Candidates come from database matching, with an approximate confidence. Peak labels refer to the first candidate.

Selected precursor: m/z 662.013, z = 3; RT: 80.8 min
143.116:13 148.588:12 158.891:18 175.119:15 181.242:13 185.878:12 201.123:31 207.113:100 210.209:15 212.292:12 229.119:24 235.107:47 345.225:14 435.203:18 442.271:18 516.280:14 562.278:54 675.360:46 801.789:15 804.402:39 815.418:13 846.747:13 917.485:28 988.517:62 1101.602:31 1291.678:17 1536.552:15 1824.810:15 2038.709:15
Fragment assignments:
- y(1)+, 175.119
- int. VE-CO, 201.123
- a(2)+, 207.113
- int. VE, 229.119
- b(2)+, 235.107
- y(3)+, 345.225
- y(5)+, 562.278
- y(6)+, 675.360
- y(7)+, 804.402
- y(8)+, 917.485
- y(9)+, 988.517
- y(10)+, 1101.602
First choice: SFVEYEKLALELGC[+57.0215]GLR
Reliability: very strong
PTMs: carbamidomethylation on C14; Theoretical neutral mass: 1983.0135 Da; Explained intensity: 66%; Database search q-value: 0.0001; Protein: AMP-dependent synthetase/ligase domain-containing protein (ASPBRDRAFT_43208, A0A1L9UJP5); Residues: 119-135; Organism: Aspergillus brasiliensis; Precursor neutral mass: 1983.017 Da; Order taken from the database: S1-F2, V3-K7, G13-C14, G15-L16

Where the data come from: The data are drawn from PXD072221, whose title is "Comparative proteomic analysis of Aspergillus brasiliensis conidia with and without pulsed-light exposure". Source species: Aspergillus brasiliensis CBS 101740. Sample details: strain: CBS 101740; material: conidia; treatment: untreated control; dose: 0 J/cm2. Proteins were digested with trypsin. The mass spectrometer was Q Exactive HF.